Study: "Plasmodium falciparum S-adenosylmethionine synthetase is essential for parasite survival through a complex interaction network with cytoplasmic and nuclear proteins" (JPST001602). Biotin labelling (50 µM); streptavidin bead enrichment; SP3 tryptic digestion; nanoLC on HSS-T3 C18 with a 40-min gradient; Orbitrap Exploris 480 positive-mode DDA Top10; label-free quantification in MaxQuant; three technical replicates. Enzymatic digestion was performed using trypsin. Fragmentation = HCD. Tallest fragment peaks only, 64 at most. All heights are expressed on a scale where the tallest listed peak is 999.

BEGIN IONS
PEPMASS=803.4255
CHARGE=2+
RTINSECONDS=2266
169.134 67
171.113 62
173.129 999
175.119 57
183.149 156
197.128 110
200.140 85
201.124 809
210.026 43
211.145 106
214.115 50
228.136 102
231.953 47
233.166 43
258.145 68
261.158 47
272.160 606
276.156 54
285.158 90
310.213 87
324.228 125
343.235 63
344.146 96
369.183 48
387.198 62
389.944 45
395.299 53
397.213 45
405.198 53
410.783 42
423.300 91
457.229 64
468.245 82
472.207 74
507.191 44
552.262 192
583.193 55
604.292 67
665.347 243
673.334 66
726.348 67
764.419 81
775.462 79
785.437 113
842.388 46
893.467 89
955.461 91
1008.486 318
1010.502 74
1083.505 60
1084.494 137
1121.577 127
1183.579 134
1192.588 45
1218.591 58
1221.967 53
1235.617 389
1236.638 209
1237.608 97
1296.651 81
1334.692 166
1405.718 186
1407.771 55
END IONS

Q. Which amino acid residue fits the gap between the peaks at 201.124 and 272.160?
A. The gap amounts to 71.036; the matching residue is alanine (A) at residue mass 71.037.

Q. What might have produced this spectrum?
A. TVAVNIDEVLFEEK, probability 99%

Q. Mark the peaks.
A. int(VA) = 171.113; a2 = 173.129; int(NI-CO) = 200.140; b2 = 201.124; int(NI) = 228.136; int(LF-CO) = 233.166; y2-H2O = 258.145; int(LF) = 261.158; b3 = 272.160; y2 = 276.156; int(AVN) = 285.158; int(DEV) = 344.146; y3 = 405.198; int(IDEV) = 457.229; b5-NH3 = 468.245; int(NIDE) = 472.207; y4 = 552.262; y5 = 665.347; y6 = 764.419; y7 = 893.467; y8 = 1008.486; y9 = 1121.577; y10-NH3 = 1218.591; y10 = 1235.617; y11 = 1334.692; y12 = 1405.718

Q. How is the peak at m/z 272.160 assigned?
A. That peak, m/z 272.160, is b3: the first 3 residues (TVA), charge 1+.

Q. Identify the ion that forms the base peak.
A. The signal at m/z 173.129 is annotated a2: the first 2 residues (TV), charge 1+, minus CO.